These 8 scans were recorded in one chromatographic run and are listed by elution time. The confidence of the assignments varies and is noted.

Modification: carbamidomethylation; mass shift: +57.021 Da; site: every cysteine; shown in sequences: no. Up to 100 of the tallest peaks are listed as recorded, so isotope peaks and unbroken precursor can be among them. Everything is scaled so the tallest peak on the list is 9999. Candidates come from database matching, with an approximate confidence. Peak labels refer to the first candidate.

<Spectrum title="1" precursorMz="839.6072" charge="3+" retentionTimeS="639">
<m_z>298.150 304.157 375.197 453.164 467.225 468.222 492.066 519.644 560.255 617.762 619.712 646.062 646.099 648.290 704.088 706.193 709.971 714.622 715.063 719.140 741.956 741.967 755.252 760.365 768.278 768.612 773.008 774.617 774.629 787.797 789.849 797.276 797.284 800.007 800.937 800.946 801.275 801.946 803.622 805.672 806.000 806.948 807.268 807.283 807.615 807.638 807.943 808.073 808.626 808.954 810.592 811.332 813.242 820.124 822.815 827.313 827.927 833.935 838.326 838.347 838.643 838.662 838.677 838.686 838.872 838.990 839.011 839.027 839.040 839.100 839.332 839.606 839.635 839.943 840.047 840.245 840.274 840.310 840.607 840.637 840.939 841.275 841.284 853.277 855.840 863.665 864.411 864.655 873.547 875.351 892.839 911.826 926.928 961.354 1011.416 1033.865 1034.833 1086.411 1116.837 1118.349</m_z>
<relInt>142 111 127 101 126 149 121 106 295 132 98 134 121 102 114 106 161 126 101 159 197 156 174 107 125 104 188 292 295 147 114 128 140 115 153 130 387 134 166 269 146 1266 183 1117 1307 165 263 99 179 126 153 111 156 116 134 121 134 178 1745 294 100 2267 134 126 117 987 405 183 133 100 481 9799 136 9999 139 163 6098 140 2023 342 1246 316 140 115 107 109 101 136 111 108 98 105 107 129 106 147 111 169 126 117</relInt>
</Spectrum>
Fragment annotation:
| m/z | ion |
|---|---|
| 304.157 | y2 |
| 375.197 | y3 |
| 467.225 | y8^2 |
| 560.255 | y10^2 |
| 617.762 | y11^2 |
| 648.290 | y6 |
| 706.193 | b5 |
| 806.948 | p-H3PO4^3 |
| 807.283 | p-H3PO4^3+i |
| 807.615 | p-H3PO4^3+2i |
| 807.943 | p-H3PO4^3+3i |
| 822.815 | y15^2 |
| 833.935 | p-NH3^3 |
| 839.606 | p^3 |
| 839.943 | p^3+i |
| 840.274 | p^3+2i |
| 840.607 | p^3+3i |
| 1116.837 | y19^2 |
First choice: RQS[+79.9663]S[+79.9663]SS[+79.9663]AGDS[+79.9663]DGEREDSAAER
Estimated probability: 0.35
Competing matches: RQS[+79.9663]SS[+79.9663]S[+79.9663]AGDS[+79.9663]DGEREDSAAER [0.35]; RQSS[+79.9663]S[+79.9663]S[+79.9663]AGDS[+79.9663]DGEREDSAAER [0.10]; RQS[+79.9663]S[+79.9663]S[+79.9663]SAGDS[+79.9663]DGEREDSAAER [0.05]
From protein: N-alpha-acetyltransferase 38, NatC auxiliary subunit (NAA38, Q9BRA0)
Species: Homo sapiens

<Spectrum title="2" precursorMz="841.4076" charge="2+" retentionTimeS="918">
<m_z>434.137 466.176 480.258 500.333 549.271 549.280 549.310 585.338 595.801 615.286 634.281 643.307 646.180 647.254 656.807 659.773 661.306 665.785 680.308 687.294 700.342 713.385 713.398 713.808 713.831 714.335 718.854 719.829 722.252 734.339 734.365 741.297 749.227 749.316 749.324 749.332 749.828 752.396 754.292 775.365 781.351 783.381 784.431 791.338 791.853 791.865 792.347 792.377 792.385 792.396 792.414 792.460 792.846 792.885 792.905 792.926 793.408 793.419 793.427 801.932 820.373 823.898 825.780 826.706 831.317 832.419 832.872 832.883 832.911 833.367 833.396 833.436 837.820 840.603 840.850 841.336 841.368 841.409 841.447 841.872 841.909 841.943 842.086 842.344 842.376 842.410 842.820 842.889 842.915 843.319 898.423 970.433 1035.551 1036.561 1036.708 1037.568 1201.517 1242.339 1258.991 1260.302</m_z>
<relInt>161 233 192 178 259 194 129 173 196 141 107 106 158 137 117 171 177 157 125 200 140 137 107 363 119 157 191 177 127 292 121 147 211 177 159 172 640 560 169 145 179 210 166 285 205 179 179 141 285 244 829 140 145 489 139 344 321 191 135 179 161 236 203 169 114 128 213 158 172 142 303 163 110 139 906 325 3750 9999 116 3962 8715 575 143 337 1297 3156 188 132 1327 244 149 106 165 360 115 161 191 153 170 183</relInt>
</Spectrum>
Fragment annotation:
| m/z | ion |
|---|---|
| 480.258 | b4 |
| 549.280 | b5-H3PO4 |
| 585.338 | y5 |
| 647.254 | b5 |
| 656.807 | y11-H2O^2 |
| 713.398 | y6 |
| 719.829 | b12^2 |
| 734.339 | y12^2 |
| 792.414 | p-H3PO4^2 |
| 832.883 | p-NH3^2 |
| 841.409 | p^2 |
| 841.909 | p^2+i |
| 1035.551 | y9 |
First choice: LTHQS[+79.9663]PPQQNVQPK
Estimated probability: 0.65
Competing matches: none close

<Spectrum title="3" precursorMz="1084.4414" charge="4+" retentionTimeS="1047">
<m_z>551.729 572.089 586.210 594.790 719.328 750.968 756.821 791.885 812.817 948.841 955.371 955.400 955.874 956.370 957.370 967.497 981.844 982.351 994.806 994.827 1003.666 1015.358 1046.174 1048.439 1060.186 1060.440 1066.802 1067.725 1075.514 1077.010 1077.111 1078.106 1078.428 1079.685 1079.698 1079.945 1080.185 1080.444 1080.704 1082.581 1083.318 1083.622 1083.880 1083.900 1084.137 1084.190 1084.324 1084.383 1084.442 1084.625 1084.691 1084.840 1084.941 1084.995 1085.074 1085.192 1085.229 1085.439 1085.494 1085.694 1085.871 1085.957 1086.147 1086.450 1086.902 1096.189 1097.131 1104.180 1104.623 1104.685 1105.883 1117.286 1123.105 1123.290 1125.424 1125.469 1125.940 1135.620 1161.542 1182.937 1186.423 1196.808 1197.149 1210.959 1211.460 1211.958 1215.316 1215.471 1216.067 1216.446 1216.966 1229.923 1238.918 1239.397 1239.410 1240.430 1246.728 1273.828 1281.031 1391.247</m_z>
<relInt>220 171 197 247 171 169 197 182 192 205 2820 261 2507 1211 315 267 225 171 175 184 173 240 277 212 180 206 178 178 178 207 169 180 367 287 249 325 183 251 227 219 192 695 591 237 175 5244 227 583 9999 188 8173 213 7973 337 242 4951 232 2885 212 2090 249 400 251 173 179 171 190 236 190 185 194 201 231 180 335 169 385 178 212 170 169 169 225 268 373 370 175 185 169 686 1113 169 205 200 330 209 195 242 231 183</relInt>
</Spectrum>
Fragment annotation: none made
First choice: no peptide assigned

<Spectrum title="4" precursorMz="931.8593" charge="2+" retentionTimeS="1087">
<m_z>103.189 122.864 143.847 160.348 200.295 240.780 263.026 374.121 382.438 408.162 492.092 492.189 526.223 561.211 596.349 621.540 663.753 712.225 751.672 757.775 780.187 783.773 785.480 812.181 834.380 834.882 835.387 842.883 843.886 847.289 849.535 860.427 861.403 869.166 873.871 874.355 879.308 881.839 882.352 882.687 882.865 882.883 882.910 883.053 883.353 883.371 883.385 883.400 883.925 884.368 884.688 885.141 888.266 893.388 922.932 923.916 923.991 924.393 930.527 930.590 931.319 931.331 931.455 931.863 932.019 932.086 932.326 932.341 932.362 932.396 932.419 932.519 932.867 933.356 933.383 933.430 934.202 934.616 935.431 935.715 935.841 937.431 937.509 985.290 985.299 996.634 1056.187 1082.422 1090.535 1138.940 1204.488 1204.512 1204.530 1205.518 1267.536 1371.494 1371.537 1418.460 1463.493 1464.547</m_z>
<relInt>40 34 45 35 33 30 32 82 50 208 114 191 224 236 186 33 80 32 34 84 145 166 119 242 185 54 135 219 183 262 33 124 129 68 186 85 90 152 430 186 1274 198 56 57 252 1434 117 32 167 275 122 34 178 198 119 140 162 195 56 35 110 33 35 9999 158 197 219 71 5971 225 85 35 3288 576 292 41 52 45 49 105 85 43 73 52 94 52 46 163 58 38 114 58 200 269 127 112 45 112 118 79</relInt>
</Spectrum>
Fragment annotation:
| m/z | ion |
|---|---|
| 492.189 | b4 |
| 561.211 | b5-H3PO4 |
| 596.349 | y5 |
| 882.865 | p-H3PO4^2 |
| 985.299 | b8-H2O |
| 1204.512 | y10 |
| 1371.537 | y11 |
| 1463.493 | b12 |
First choice: RS[+79.9663]PAS[+79.9663]PSCPS[+79.9663]PVPQR
Estimated probability: 0.25
Competing matches: RS[+79.9663]PAS[+79.9663]PS[+79.9663]CPSPVPQR [0.10]

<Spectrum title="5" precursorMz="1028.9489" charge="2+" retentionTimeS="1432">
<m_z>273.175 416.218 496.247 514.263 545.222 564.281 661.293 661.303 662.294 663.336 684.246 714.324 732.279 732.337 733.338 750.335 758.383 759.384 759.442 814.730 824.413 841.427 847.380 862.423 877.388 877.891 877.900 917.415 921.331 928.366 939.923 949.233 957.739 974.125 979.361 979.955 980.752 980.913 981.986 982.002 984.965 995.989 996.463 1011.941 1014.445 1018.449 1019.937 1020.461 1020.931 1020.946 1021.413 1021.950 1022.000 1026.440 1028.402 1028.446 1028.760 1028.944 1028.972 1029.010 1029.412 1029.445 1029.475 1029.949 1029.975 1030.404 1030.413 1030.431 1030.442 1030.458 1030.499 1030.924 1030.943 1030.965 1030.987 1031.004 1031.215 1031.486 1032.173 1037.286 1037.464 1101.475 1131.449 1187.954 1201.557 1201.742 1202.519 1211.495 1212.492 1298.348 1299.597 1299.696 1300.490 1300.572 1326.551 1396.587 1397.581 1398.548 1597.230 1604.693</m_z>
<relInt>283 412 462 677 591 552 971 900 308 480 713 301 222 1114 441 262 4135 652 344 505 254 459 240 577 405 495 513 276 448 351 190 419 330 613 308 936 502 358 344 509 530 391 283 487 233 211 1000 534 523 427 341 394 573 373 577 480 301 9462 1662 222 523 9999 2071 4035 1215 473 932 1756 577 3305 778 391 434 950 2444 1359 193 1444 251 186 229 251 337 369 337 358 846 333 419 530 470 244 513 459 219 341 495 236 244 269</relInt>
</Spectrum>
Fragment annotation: none made
First choice: unknown

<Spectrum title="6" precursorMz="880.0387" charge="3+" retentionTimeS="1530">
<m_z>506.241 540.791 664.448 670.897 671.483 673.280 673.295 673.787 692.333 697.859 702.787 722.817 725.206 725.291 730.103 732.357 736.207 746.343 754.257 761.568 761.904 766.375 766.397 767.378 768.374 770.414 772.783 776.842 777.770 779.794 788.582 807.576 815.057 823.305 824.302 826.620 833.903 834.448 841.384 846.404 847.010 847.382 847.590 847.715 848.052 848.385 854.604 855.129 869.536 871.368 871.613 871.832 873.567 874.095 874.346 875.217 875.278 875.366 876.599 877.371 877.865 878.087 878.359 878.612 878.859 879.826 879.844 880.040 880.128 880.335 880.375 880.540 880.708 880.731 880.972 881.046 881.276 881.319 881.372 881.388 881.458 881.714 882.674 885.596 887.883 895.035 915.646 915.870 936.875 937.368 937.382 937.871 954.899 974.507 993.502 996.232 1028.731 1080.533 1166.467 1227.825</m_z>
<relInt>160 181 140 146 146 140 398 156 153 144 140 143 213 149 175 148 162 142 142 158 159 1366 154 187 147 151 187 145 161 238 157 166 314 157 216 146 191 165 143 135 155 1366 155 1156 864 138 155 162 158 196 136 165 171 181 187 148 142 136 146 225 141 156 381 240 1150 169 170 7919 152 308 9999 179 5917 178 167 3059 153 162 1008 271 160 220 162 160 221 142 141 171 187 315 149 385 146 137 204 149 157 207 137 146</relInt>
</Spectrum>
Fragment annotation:
| m/z | ion |
|---|---|
| 673.295 | b12-H3PO4^2 |
| 766.375 | y7 |
| 767.378 | y7+i |
| 768.374 | y7+2i |
| 779.794 | b13^2 |
| 823.305 | b14^2 |
| 847.382 | p-H3PO4^3 |
| 847.715 | p-H3PO4^3+i |
| 848.052 | p-H3PO4^3+2i |
| 848.385 | p-H3PO4^3+3i |
| 880.040 | p^3 |
| 880.375 | p^3+i |
| 880.708 | p^3+2i |
| 881.046 | p^3+3i |
| 887.883 | b16-H3PO4^2 |
| 936.875 | b16^2 |
| 937.382 | b16^2+i |
| 993.502 | y9 |
| 1080.533 | y10 |
First choice: VNPHKVS[+79.9663]PAS[+79.9663]S[+79.9663]VDSNIPSSQGYK
Estimated probability: 0.50
Competing matches: none close

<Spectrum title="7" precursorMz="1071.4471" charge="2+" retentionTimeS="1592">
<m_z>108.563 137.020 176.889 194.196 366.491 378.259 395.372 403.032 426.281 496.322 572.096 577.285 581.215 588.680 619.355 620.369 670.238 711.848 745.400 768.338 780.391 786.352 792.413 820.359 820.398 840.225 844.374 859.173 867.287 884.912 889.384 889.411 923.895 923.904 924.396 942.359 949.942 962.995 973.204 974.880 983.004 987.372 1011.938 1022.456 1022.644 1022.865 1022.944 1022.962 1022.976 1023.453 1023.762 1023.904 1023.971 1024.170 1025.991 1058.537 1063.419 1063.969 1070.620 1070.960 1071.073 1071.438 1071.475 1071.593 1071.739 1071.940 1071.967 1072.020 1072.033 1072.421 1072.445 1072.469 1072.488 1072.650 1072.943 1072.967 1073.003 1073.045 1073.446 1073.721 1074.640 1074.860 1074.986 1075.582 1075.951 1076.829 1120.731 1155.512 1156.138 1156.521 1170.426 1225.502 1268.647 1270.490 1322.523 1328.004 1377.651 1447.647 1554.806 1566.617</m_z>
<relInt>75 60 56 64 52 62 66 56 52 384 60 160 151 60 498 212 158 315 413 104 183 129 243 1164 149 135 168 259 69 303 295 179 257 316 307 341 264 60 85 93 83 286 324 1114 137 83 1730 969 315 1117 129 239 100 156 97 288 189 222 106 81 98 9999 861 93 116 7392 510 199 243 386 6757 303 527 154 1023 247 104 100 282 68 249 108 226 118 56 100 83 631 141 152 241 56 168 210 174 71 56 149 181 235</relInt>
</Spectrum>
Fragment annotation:
| m/z | ion |
|---|---|
| 577.285 | b5 |
| 619.355 | y5 |
| 745.400 | y7-H3PO4 |
| 768.338 | y6-H2O |
| 786.352 | y6 |
| 820.359 | b7 |
| 889.384 | b8-H3PO4 |
| 923.895 | y16^2 |
| 924.396 | y16^2+i |
| 987.372 | b8 |
| 1022.456 | p-H3PO4^2 |
| 1071.438 | p^2 |
| 1155.512 | y10 |
| 1156.521 | y10+i |
| 1322.523 | y11 |
First choice: KS[+79.9663]PLAQDS[+79.9663]PSQGS[+79.9663]PALYR
Estimated probability: 0.40
Competing matches: none close

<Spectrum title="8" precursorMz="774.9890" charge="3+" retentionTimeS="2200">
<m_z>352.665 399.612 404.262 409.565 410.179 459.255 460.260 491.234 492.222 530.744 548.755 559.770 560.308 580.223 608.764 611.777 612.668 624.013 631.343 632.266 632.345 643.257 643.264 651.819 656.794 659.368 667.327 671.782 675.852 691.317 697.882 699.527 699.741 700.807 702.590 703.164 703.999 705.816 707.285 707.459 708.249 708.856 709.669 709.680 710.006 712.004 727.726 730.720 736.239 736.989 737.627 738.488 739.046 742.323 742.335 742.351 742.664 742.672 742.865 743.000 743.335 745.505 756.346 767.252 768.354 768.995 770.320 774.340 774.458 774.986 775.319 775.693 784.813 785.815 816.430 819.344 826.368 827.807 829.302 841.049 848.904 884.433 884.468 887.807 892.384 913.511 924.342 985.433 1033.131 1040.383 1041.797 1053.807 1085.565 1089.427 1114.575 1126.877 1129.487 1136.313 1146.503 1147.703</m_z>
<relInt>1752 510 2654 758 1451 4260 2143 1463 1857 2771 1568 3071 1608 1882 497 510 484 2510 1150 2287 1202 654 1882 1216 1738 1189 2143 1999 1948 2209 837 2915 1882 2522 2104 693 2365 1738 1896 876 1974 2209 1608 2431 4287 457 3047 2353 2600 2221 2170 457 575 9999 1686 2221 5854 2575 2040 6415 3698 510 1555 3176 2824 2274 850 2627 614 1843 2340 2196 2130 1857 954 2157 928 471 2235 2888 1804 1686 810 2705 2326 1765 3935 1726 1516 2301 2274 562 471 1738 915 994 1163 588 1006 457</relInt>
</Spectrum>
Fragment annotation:
| m/z | ion |
|---|---|
| 459.255 | y4 |
| 460.260 | y4+i |
| 559.770 | y11-H3PO4^2 |
| 560.308 | y5 |
| 608.764 | y11^2 |
| 631.343 | y6 |
| 643.257 | b5 |
| 643.264 | y12-H2O^2 |
| 651.819 | y13-H3PO4^2 |
| 700.807 | y13^2 |
| 742.323 | p-H3PO4^3 |
| 742.664 | p-H3PO4^3+i |
| 743.000 | p-H3PO4^3+2i |
| 743.335 | p-H3PO4^3+3i |
| 756.346 | b6 |
| 768.995 | p-H2O^3 |
| 774.986 | p^3 |
| 775.319 | p^3+i |
| 884.433 | y9-H3PO4 |
| 924.342 | b16-NH3^2 |
| 1089.427 | b9-H2O |
| 1129.487 | y10 |
First choice: S[+79.9663]PHQLLS[+79.9663]PSSFS[+79.9663]PSATPSQK
Estimated probability: 0.70
Competing matches: S[+79.9663]PHQLLS[+79.9663]PSSFSPS[+79.9663]ATPSQK [0.10]

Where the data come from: Sampled organism(s): Homo sapiens. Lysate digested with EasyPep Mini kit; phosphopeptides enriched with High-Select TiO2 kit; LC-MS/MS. Experimental condition: strain: HEK293T; material: cell lysate; extract: TiO2 phosphopeptide enrichment; genotype: GFP only (control). For digestion, trypsin was used.